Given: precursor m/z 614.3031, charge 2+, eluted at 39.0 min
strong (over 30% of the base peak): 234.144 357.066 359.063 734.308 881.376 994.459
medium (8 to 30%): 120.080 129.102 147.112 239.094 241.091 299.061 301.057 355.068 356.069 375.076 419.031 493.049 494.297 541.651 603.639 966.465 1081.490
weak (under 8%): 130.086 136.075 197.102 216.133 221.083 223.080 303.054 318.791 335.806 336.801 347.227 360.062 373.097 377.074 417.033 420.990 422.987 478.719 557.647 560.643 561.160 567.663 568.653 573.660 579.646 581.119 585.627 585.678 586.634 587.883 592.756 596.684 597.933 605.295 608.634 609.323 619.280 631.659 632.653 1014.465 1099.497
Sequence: GRFEEDFISK
Match probability: 0.99
Theoretical neutral mass: 1226.5932 Da
Cleavages seen: 6 of 9
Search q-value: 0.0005
Protein: Sorting nexin-18 (SNX18, Q96RF0)
Position in protein: 342-351
Annotation: 234.14: y2+ | 994.46: b8+ | 881.38: b7+ | 734.31: b6+ | 1081.49: b9+ | 966.47: a8+ | 129.10: y1-H2O+ | 147.11: y1+ | 494.30: y4+ | 120.08: immonium F | 216.13: y2-H2O+ | 605.30: parent-H2O++ | 130.09: y1-NH3+ | 347.23: y3+ | 609.32: y5+ | 619.28: b5+ | 197.10: b2-NH3+ | 1014.47: y8+

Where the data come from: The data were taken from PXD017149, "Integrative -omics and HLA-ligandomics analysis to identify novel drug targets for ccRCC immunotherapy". The sample comes from Homo sapiens. Sample details: material: tumor tissue; clinical group: clear cell renal cell carcinoma; extract: HLA class I peptides (W6/32 immunoprecipitation). No enzymatic digestion preceded the measurement of these peptides. The instrument in this experiment was LTQ Orbitrap; ions were fragmented by HCD.